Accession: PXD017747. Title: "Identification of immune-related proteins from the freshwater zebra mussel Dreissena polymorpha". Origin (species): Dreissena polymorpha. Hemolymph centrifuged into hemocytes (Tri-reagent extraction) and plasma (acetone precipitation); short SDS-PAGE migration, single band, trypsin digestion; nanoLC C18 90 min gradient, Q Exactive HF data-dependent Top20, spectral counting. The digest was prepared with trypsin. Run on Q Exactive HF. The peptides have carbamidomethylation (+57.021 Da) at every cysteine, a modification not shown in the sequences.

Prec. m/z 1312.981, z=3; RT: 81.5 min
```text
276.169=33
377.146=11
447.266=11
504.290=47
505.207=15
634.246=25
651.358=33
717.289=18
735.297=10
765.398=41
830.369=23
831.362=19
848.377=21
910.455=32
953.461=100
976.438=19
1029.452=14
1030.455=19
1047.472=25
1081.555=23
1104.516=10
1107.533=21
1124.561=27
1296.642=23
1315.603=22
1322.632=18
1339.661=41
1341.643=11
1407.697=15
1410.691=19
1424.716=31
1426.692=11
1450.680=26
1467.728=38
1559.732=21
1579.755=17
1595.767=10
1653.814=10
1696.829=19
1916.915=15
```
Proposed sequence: NFDQETLQAGQTLIGLQYGYTQGASQK[hydroxyisobutyryl]GMNFGKTR (0.40); alternatively something else (0.60)
Explained peaks: 276.169 (y2), 910.455 (y8), 1339.661 (y11), 1410.691 (y12), 1467.728 (y13), 1595.767 (y14), 1696.829 (y15), 1916.915 (y17), 377.146 (b3), 505.207 (b4), 634.246 (b5), 735.297 (b6), 848.377 (b7), 976.438 (b8), 1047.472 (b9), 1104.516 (b10), 1322.632 (y11-NH3), 717.289 (b6-H2O), 830.369 (b7-H2O), 831.362 (b7-NH3), 1029.452 (b9-H2O), 1030.455 (b9-NH3), 1315.603 (b12-H2O)